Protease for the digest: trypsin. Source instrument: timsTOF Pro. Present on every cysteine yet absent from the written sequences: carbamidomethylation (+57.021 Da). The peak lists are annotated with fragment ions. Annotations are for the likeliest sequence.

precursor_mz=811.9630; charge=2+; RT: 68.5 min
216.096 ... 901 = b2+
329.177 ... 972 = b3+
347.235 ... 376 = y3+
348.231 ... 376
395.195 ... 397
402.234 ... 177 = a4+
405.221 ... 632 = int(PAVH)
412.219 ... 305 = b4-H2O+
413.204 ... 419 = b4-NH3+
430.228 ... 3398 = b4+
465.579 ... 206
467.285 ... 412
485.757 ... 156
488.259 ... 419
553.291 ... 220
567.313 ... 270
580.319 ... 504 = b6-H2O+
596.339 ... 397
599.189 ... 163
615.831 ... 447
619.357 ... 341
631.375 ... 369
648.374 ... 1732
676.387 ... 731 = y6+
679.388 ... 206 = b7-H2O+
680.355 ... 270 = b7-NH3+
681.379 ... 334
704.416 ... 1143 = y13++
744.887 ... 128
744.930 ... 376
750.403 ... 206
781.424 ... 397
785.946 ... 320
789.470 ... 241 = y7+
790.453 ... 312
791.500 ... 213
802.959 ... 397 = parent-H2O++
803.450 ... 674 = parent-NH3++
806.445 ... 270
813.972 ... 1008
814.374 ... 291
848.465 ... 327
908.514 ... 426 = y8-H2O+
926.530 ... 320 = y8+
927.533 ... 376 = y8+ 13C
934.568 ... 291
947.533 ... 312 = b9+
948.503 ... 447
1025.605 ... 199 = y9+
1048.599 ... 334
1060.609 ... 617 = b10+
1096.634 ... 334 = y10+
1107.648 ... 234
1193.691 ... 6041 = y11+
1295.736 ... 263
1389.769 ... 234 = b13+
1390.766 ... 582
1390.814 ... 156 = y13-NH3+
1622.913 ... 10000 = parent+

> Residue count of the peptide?
A total of 15 residues.

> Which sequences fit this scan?
TNITPAVHIITDLSK (99%)

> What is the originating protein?
Copper-binding protein MbnP-like domain-containing protein (SAMN05444388_102587, A0A1M5JL08), residues 205 to 219.

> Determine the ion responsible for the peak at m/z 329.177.
At m/z 329.177 the ion is b3+, which denotes the first 3 residues (TNI), charge 1+.

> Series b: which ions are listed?
b2, b3, b4, b9, b10 and b13.